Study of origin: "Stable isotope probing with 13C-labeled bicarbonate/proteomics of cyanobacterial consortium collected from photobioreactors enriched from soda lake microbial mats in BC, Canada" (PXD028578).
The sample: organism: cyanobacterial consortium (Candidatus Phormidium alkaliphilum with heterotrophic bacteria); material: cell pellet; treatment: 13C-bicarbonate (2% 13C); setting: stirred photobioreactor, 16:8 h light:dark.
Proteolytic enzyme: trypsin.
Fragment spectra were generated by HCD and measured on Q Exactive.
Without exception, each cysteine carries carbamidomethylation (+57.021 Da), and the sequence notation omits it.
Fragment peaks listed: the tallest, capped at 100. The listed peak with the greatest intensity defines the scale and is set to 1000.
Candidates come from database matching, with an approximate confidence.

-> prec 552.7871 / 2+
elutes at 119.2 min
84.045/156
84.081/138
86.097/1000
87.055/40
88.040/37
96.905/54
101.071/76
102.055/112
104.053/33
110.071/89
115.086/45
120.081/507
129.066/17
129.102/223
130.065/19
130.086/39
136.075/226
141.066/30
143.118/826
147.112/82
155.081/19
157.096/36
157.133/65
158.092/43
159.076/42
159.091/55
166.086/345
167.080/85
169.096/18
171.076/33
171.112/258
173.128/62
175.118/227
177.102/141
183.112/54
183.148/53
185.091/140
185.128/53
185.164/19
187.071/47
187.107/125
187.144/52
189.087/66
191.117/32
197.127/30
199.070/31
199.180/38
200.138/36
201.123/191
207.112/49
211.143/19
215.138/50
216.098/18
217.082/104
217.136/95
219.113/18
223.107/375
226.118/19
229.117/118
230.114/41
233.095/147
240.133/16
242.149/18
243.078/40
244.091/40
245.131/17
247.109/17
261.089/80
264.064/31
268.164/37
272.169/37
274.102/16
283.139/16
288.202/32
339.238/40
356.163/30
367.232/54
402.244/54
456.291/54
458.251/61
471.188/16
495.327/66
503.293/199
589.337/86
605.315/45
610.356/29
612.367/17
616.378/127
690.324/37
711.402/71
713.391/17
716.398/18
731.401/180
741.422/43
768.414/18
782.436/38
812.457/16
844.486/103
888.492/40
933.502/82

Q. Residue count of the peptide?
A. Residues: 9.

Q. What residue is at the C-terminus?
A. Arginine (R)

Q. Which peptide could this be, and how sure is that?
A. EMLDITQVR, probability 0.99

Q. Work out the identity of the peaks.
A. 84.05 -> immonium E-H2O; 86.10 -> immonium L/I; 88.04 -> immonium D; 101.07 -> immonium Q; 102.06 -> a1; 104.05 -> immonium M; 158.09 -> y1-NH3; 175.12 -> y1; 233.10 -> a2; 243.08 -> b2-H2O; 261.09 -> b2; 356.16 -> b3-H2O; 402.24 -> y3; 471.19 -> b4-H2O; 503.29 -> y4; 616.38 -> y5; 713.39 -> y6-H2O; 731.40 -> y6; 844.49 -> y7

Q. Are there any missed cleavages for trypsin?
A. No site was missed.

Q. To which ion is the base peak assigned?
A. m/z 86.097 is identified as immonium L/I, representing the immonium ion of leucine or isoleucine.